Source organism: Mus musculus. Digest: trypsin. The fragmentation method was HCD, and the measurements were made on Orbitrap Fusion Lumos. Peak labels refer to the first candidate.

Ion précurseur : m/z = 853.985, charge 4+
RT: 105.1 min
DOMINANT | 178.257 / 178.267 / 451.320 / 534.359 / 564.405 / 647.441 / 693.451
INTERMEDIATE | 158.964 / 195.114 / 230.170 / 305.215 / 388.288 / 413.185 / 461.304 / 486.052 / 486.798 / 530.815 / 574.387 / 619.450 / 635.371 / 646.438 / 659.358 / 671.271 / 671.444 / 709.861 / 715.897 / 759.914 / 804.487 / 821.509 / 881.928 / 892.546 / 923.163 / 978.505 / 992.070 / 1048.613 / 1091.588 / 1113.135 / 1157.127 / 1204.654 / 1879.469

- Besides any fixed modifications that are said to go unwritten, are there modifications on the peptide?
  Yes, the peptide is modified: a TMTpro tag on K2, a TMTpro tag on K13 and a TMTpro tag on K22.

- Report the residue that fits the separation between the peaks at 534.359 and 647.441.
  The step is 113.082; leucine or isoleucine (L/I) has residue mass 113.084 and matches it.

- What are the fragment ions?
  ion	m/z
y1	451.320
y2	564.405
y3	693.451
y4	821.509
y5	892.546
y12^2	992.070
y13^2	1048.613
y14^2	1113.135
b2	534.359
b3	647.441
b6^2	486.798
b9^2	659.358
b10^2	715.897
b16^2	1204.654
y4-NH3	804.487
a3	619.450
internal PP	195.114
internal PPMS	413.185
internal SDK[TMTpro]	635.371
internal PPMSEE	671.271
tag ion	305.215

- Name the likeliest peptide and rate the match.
  1. TK[TMTpro]LPPMSEELSDK[TMTpro]IDDLAQEIK[TMTpro] [near certain, 99%]

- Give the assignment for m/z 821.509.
  m/z: 821.509 | Ion: y4 | Description: the last 4 residues (QEIK), charge 1+

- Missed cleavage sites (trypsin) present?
  2, after K2 and K13.